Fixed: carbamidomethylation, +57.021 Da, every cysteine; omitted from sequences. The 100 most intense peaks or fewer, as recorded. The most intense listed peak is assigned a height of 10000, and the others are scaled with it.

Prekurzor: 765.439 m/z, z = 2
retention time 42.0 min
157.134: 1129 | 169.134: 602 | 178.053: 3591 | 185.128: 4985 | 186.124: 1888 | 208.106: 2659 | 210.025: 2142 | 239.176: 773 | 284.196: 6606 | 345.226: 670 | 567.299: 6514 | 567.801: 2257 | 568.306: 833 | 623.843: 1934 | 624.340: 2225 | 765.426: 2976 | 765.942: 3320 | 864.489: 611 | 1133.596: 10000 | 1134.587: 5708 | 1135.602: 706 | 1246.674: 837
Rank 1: ALVLPGDKVYEGIR [90%]
Modified residues: none | Molecular formula: C70H116N18O20 | Calculated mass: 1528.8613 Da | Share of listed intensity explained: 61% | Bonds covered: 5 of 13 | Protein match: Pyruvate dehydrogenase E1 component (aceE, A0A9R0NTZ8) | Organism: Amycolatopsis mediterranei | Neutral mass: 1528.863 Da | Stretches of unproven order: A1-L2, P5-D7, K8-E11, G12-R14
Marked peaks:
a2	157.134
b2	185.128
b3	284.196
y3	345.226
y10++	567.299
y10++ isotope	567.801
y10++ 2nd isotope	568.306
y11++	623.843
y11++ isotope	624.340
y7	864.489
y10	1133.596
y11	1246.674

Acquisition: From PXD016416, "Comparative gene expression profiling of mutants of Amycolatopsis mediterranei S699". The analysed material came from Amycolatopsis mediterranei S699. Sample conditions: material: cells. Proteins were cut into peptides with trypsin. Note that the instrument was Q Exactive.